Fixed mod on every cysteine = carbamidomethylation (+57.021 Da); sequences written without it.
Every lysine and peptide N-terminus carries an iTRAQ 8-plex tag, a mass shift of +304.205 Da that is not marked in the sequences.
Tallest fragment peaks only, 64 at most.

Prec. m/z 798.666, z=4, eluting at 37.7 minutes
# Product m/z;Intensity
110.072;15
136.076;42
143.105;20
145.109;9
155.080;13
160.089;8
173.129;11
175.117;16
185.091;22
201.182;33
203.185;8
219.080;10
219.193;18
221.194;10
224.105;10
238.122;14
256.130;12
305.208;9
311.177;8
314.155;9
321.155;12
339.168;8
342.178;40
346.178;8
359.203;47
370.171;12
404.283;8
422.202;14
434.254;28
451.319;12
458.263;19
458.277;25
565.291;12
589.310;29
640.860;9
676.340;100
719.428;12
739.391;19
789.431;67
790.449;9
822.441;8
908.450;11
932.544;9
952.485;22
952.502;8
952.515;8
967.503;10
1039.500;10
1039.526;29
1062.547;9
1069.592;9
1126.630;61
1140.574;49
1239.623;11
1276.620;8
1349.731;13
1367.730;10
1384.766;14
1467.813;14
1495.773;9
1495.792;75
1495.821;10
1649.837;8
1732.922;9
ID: EMKEPGSQPGTTTVTSYLSMVPSR (99%)
Theoretical neutral mass: 3190.6464 Da
Cleavages seen: 17 of 23
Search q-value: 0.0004
Measured neutral mass: 3190.635 Da
Residues whose order the peaks leave open: K3-E4, P5-G6, P9-G10, P22-S23
Ions assigned: 175.117 (y1), 359.203 (y3), 458.277 (y4), 589.310 (y5), 676.340 (y6), 789.431 (y7), 952.485 (y8), 1039.526 (y9), 1140.574 (y10), 1239.623 (y11), 434.254 (b1), 565.291 (b2), 1126.630 (b4), 640.860 (b6++), 1367.730 (b7), 1495.792 (b8), 1649.837 (b10), 342.178 (y3-NH3), 1349.731 (b7-H2O), 739.391 (b8-H2O++), 1732.922 (b11-H2O), 155.080 (int(PG)), 185.091 (int(PS)), 219.080 (int(SM)), 256.130 (int(PGT)), 370.171 (int(PGSQ)), 136.076 (Imm-Y), 305.208 (whole tag)

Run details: The sample analysed here came from Mus musculus. Conditions of this sample: material: cultured fibroblast cells; time: 24 h treatment; medium: DMEM with 10% fetal bovine serum; mixed in run: normal NIH-3T3 and Ras-transformed NIH-3T3 cells treated with vehicle (DMSO), geldanamycin, PU-H71 or pochoxime A. Enzymatic digestion was performed using trypsin. The data come from TripleTOF 5600.